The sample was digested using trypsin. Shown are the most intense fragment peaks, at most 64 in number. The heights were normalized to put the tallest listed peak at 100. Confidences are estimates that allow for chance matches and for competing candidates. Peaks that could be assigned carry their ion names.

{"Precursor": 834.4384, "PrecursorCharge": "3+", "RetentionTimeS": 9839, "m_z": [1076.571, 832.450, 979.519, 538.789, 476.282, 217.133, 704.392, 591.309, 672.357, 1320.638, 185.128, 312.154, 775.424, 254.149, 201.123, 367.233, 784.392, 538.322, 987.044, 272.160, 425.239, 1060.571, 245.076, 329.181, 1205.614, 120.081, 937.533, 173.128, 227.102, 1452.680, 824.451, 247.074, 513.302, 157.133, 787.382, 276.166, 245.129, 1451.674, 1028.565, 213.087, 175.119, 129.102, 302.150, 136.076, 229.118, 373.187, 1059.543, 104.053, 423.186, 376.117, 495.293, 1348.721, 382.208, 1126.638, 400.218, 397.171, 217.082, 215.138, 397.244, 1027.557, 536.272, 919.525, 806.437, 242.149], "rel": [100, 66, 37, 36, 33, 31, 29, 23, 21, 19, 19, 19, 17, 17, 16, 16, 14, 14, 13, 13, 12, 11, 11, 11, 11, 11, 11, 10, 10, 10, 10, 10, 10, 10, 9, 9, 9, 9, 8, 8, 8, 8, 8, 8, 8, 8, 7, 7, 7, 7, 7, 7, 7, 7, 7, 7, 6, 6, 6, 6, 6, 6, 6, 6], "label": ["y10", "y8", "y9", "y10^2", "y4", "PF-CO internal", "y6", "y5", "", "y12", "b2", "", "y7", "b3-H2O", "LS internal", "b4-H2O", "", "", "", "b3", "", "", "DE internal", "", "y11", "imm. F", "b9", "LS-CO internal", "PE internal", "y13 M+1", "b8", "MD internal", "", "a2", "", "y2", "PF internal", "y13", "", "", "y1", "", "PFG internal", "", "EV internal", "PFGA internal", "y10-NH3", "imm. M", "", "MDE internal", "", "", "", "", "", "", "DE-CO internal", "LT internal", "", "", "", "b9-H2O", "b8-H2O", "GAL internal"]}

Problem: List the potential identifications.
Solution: ALSINPEVLLMDEPFGALDSLTR (prob. 99%)

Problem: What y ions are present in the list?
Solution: y1, y2, y4, y5, y6, y7, y8, y9, y10, y11, y12 and y13.

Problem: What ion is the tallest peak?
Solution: m/z: 1076.571 | Ion: y10 | Description: the last 10 residues (PFGALDSLTR), charge 1+

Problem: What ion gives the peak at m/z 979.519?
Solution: m/z 979.519 is labelled y9, which refers to the last 9 residues (FGALDSLTR), charge 1+.

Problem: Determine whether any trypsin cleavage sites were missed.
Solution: No.